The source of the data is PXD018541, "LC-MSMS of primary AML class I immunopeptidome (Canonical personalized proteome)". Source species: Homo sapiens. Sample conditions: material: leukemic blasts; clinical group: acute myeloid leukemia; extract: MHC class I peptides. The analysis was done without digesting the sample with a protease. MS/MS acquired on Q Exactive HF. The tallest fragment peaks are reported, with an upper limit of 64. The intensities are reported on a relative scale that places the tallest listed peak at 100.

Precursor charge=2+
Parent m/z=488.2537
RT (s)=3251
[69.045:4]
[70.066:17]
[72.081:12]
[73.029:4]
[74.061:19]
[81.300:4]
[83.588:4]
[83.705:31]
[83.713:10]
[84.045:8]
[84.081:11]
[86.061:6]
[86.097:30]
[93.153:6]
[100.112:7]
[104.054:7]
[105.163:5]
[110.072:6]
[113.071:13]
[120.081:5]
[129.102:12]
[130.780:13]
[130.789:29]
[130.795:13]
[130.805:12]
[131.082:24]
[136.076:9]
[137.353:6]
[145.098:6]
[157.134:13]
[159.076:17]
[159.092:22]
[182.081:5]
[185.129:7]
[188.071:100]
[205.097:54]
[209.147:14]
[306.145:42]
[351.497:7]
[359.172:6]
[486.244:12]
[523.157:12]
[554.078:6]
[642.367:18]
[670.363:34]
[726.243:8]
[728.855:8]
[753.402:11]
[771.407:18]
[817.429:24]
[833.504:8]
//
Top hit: GTGNRIATW - very high, 99%
Modifications: none
Elemental formula: C42H66N14O13
Error: -0.5 ppm
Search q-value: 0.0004
Protein: Prolyl 4-hydroxylase subunit alpha-1 (P4HA1, P13674)
Protein's organism: Homo sapiens
Neutral mass: 974.493 Da
Peak assignments:
m/z 205.10: y1
m/z 306.15: y2
m/z 670.36: b7
m/z 86.10: imm(L/I)
m/z 817.43: y7
m/z 131.08: a2
m/z 159.09: imm(W)
m/z 74.06: imm(T)
m/z 642.37: a7
m/z 771.41: b8
m/z 159.08: b2
m/z 486.24: b5
m/z 753.40: b8-H2O
m/z 359.17: y3-H2O